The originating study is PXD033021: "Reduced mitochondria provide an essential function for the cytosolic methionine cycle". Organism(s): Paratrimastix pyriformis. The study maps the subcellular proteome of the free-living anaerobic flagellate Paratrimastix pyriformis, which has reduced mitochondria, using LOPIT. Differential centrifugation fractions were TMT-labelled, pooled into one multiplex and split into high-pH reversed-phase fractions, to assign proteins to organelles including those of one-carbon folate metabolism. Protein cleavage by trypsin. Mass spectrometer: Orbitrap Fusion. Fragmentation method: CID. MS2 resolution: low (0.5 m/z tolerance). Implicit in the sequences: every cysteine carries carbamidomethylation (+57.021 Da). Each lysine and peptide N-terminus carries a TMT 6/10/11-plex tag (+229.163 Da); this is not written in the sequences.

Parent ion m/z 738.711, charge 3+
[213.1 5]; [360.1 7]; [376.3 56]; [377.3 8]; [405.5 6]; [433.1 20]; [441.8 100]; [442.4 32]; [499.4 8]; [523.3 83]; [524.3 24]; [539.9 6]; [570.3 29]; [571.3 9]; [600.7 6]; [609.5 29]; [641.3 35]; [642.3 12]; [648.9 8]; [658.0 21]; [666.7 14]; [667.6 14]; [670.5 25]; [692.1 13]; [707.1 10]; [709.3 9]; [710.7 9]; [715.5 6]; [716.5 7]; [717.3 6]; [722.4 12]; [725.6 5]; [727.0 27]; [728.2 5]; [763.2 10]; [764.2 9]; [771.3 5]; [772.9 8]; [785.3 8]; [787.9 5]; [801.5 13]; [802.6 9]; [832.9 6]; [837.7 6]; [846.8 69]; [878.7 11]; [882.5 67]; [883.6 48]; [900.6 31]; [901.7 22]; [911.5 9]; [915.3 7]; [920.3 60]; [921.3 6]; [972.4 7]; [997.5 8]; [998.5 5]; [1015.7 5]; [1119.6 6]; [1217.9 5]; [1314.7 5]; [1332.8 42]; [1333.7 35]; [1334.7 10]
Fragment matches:
376.3 y1
523.3 y2
670.5 y3
785.3 y4
882.5 y5
441.8 y5(2+)
997.5 y6
570.3 b3
641.3 b4
801.5 b5
900.6 b6
1015.7 b7
609.5 b9(2+)
1332.8 b10
666.7 b10(2+)
715.5 b11(2+)
772.9 b12(2+)
846.8 b13(2+)
920.3 b14(2+)
648.9 y9-H2O(2+)
499.4 y6(2+) or b7-H2O(2+)
658.0 y9(2+) or b10-H2O(2+)
377.3 y1 isotope
524.3 y2 isotope
571.3 b3 isotope
642.3 b4 isotope
883.6 y5 isotope
901.7 b6 isotope
1333.7 b10 isotope
Interpretation: NLLACVDDSDPDFFK
Confidence in the match: near certain, 99%
Other candidates: none
Mods: only the fixed ones
Formula: C93[13C]8H154N20[15N]2O31S
Theoretical neutral mass: 2213.1080 Da
Cleavages seen: 11 of 14
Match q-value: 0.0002
Source protein: TOG domain-containing protein (PAPYR_4456, A0ABQ8UMK6)
Position in protein: 28-42
Protein's organism: Paratrimastix pyriformis
Measured neutral mass: 2213.111 Da
Stretches of unproven order: N1-L3, D8-S9